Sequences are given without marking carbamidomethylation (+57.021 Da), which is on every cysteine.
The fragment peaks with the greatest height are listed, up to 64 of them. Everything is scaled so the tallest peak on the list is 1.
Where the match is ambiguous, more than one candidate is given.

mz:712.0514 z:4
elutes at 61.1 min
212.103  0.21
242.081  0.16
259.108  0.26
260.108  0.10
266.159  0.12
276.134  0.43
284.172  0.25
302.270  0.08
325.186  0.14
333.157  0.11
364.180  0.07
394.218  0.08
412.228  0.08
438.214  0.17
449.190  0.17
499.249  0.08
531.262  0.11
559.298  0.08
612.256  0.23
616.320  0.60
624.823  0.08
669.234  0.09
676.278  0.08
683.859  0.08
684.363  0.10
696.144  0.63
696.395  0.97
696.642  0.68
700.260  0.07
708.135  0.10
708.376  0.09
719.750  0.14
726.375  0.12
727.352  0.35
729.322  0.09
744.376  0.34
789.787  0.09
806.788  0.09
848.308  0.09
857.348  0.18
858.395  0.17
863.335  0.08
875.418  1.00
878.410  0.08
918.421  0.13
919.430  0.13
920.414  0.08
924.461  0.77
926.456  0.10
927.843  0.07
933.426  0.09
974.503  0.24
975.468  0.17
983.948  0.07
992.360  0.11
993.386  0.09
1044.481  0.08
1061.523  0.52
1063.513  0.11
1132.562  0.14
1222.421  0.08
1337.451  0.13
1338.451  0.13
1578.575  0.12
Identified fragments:
b2-NH3	259.108
int MQ	260.108
y2-H2O	266.159
b2	276.134
y2	284.172
b3	333.157
y6-NH3^2	364.180
y3-H2O	394.218
y3	412.228
y7^2	438.214
y9^2	531.262
y4	559.298
y5	616.320
y6-NH3	727.352
y6	744.376
b13^2	806.788
b14-H2O^2	848.308
y22^3	857.348
y7-NH3	858.395
y7	875.418
b16-NH3^2	927.843
y8	974.503
y9-NH3	1044.481
y9	1061.523
y10	1132.562
ID: FQGFDEHNYEDDDTASVMQGFQHK
Confidence in the match: 99%
Precursor mass error: +1.5 ppm | Backbone bonds with an ion: 12 of 23 | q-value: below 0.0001 | Protein: Cellulose synthase (UDP-forming), family GT2 (Esi_0004_0105, D8LMC3) | Location: 492-515 | Measured neutral mass: 2844.176 Da | Order taken from the database: F1-Q2, F4-D13, H23-K24

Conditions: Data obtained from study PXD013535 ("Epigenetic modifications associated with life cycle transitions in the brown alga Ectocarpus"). The origin of the sample is Ectocarpus siliculosus. Sample details: strain: Ec32; material: histones from isolated nuclei; extract: acid-extracted histones, SDS-PAGE gel band, protease digest. Enzyme used for proteolysis: trypsin. Fragment spectra were generated by HCD and measured on Q Exactive HF-X.